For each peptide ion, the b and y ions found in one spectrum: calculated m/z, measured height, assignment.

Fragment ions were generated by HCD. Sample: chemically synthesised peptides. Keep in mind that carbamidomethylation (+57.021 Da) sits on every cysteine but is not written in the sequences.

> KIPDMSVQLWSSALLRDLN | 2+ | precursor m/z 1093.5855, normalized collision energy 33
133.061 | 9 (y1)
242.186 | 20 (b2)
454.266 | 18 (b4)
517.273 | 22 (y4)
630.357 | 20 (y5)
708.386 | 9 (y12++)
814.478 | 18 (y7)
899.466 | 11 (b8)
901.510 | 36 (y8)
971.017 | 9 (b17++)
972.996 | 52 (y17++)
988.542 | 87 (y9)
1012.550 | 9 (b9)
1029.538 | 8 (y18++)
1174.621 | 100 (y10)
1198.629 | 7 (b10)
1287.706 | 58 (y11)
1415.764 | 37 (y12)

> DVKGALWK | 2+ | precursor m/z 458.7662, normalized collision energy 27
147.113 | 27 (y1)
215.103 | 14 (b2)
333.192 | 16 (y2)
351.719 | 66 (y6++)
385.713 | 1 (b7++)
401.253 | 100 (y7++)
446.276 | 4 (y3)
471.256 | 5 (b5)
517.313 | 4 (y4)
574.335 | 74 (y5)
584.340 | 14 (b6)
702.430 | 58 (y6)
770.420 | 7 (b7)
801.498 | 1 (y7)

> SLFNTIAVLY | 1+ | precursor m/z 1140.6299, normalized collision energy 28
201.123 | 10 (b2)
295.165 | 14 (y2)
348.192 | 21 (b3)
462.235 | 21 (b4)
563.282 | 83 (b5)
578.355 | 6 (y5)
676.366 | 55 (b6)
747.404 | 85 (b7)
793.445 | 6 (y7)
846.472 | 100 (b8)
959.556 | 23 (b9)